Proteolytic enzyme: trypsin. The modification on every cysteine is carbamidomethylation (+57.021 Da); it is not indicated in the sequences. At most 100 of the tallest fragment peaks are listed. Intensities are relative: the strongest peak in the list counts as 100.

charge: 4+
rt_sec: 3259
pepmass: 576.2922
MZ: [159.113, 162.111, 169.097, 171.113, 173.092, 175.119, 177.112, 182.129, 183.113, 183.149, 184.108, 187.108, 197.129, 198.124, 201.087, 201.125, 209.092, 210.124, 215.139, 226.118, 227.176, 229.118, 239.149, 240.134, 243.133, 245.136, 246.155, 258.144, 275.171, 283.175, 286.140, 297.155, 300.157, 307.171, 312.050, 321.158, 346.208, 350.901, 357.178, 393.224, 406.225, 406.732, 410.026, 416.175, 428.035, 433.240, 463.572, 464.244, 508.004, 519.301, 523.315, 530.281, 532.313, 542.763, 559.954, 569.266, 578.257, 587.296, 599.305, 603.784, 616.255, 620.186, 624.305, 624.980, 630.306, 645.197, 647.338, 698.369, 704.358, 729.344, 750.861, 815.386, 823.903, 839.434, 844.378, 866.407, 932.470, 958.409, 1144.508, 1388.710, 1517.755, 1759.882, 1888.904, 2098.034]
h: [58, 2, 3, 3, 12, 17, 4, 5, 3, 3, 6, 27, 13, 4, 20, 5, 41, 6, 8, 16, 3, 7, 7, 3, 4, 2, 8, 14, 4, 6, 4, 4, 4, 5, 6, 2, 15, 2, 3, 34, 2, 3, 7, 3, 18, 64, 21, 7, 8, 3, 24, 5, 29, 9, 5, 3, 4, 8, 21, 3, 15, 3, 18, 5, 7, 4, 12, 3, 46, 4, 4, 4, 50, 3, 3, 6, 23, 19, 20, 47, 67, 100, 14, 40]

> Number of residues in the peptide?
21 residues.

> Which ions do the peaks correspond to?
275.171 [y2], 346.208 [y3], 433.240 [y4], 532.313 [y5], 647.338 [y6], 704.358 [y7], 932.470 [y9], 187.108 [b2], 416.175 [b4], 1144.508 [b10], 258.144 [y2-NH3], 630.306 [y6-NH3], 2098.034 [y19-H2O], 169.097 [b2-H2O], 159.113 [a2], 286.140 [int DLG]

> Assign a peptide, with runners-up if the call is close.
SVNDIKDDEQILDLGDVSAQK
Probability correct: 99%

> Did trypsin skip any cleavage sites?
The chain stayed uncut after K6, which makes 1.

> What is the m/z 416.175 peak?
The m/z 416.175 peak is b4, meaning the first 4 residues (SVND), charge 1+.